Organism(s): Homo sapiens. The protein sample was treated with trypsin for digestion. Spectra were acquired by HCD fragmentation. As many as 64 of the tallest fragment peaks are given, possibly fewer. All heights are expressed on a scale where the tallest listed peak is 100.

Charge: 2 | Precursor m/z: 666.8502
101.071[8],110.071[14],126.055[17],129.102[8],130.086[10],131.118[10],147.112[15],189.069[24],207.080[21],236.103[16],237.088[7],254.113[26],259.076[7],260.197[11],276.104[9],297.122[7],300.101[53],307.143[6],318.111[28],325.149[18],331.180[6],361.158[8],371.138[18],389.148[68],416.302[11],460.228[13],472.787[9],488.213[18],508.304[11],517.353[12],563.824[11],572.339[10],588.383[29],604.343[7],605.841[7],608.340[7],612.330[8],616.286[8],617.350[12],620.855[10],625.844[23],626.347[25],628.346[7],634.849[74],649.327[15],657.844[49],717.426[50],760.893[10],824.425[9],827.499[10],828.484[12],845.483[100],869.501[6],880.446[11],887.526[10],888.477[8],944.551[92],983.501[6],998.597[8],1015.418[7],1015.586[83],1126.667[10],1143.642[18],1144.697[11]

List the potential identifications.
[+42.0106]-M[+15.9949]QAVQEATRLK (confidence 99%)

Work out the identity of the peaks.
101.07 [imm. Q], 129.10 [y1-H2O], 130.09 [y1-NH3], 147.11 [y1], 254.11 [b2-CH4SO], 260.20 [y2], 300.10 [b2-H2O], 318.11 [b2], 325.15 [b3-CH4SO], 361.16 [a3], 371.14 [b3-H2O], 389.15 [b3], 416.30 [y3], 472.79 [y8^2], 488.21 [b4], 508.30 [y9^2], 517.35 [y4], 563.82 [y10-NH3^2], 572.34 [y10^2], 588.38 [y5], 616.29 [b5], 634.85 [parent-CH4SO^2], 657.84 [parent-H2O^2], 717.43 [y6], 845.48 [y7], 944.55 [y8], 1015.59 [y9], 1143.64 [y10]

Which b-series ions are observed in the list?
b2, b3, b4 and b5.

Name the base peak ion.
The peak at m/z 845.483 is the ion y7, which here means the last 7 residues (QEATRLK), charge 1+.

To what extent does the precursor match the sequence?
Error -0.7 ppm vs. calculated m/z 666.8506.

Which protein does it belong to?
Plectin (PLEC, Q15149), residues 2453 to 2463.